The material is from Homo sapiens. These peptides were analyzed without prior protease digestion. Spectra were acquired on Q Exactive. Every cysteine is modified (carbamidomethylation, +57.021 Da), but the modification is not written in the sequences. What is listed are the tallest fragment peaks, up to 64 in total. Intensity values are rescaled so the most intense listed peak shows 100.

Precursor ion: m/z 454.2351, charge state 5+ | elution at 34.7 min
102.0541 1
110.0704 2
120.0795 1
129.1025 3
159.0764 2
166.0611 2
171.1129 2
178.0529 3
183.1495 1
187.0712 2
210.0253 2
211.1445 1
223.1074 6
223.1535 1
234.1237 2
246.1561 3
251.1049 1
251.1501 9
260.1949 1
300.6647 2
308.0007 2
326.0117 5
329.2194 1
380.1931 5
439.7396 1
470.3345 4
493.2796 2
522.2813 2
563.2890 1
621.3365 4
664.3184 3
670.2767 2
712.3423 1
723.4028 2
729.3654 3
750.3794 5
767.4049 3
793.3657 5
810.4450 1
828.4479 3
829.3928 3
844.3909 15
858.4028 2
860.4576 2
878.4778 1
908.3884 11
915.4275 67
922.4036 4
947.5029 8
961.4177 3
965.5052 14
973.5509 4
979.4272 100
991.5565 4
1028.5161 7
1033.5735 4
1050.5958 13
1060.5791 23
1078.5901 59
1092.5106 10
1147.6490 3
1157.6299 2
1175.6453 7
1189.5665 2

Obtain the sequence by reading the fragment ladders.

Taking the precursor at m/z 454.2351 with its charge of 5+, we get a neutral mass of 2266.139 Da.

y series from the C-terminal end, starting value H2O + H+ (19.018):
y2 246.1561: +227.1383 = a gap (could be A + R, or L/I + N, or Q + V, in either order)
y ion 664.3184: +418.1623 = an unassigned stretch
y ion 793.3657: +129.0473 = E
y ion 922.4036: +129.0379 = E
y ion 979.4272: +57.0236 = G
y ion 1092.5106: +113.0834 = L/I
y ion 1189.5665: +97.0559 = P
Whole peptide (MH+) minus the last y ion: 1077.58 = an unassigned stretch

Beginning at a proton (1.007), read the b ions from the N-terminus:
b2 251.1501: +250.1428 = a gap (could be H + L/I, in either order)
b3 380.1931: +129.0430 = E
b4 493.2796: +113.0865 = L/I
b5 621.3365: +128.0569 = Q
b6 750.3794: +129.0429 = E
b7 878.4778: +128.0984 = K
b8 991.5565: +113.0787 = L/I
b9 1078.5901: +87.0336 = S
b10 1175.6453: +97.0552 = P

These steps get as far as [gap 250.1428]ELQEKLSPLGEE[gap 418.1623][gap 227.1383], leaving the gaps open. Leu and Ile weigh the same, so both are written L.

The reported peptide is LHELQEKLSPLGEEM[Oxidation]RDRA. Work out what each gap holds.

- LH: calculated 250.143, observed 250.1428
- M[Oxidation]RD: calculated 418.163, observed 418.1623
- RA: calculated 227.138, observed 227.1383
Total: 2266.138 Da calculated, 2266.139 Da from the precursor.

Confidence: very strong, 99%
Assigned peaks: [(246.1561, "y2 +RA"), (664.3184, "y5 +M[Oxidation]RD"), (793.3657, "y6 +E"), (922.4036, "y7 +E"), (979.4272, "y8 +G"), (1092.5106, "y9 +L"), (1189.5665, "y10 +P"), (251.1501, "b2 +LH"), (380.1931, "b3 +E"), (493.2796, "b4 +L"), (621.3365, "b5 +Q"), (750.3794, "b6 +E"), (878.4778, "b7 +K"), (439.7396, "b7^2"), (991.5565, "b8 +L"), (1078.5901, "b9 +S"), (1175.6453, "b10 +P"), (729.3654, "y6-CH4SO"), (858.4028, "y7-CH4SO"), (915.4275, "y8-CH4SO"), (961.4177, "y8-H2O"), (1028.5161, "y9-CH4SO"), (860.4576, "b7-H2O"), (973.5509, "b8-H2O"), (1060.5791, "b9-H2O"), (1157.6299, "b10-H2O"), (223.1535, "a2"), (1050.5958, "a9"), (1147.6490, "a10"), (159.0764, "internal-GE-CO"), (171.1129, "internal-LG"), (183.1495, "internal-PL-CO"), (187.0712, "internal-GE"), (211.1445, "internal-PL"), (329.2194, "internal-KLS"), (102.0541, "imm. E"), (110.0704, "imm. H")]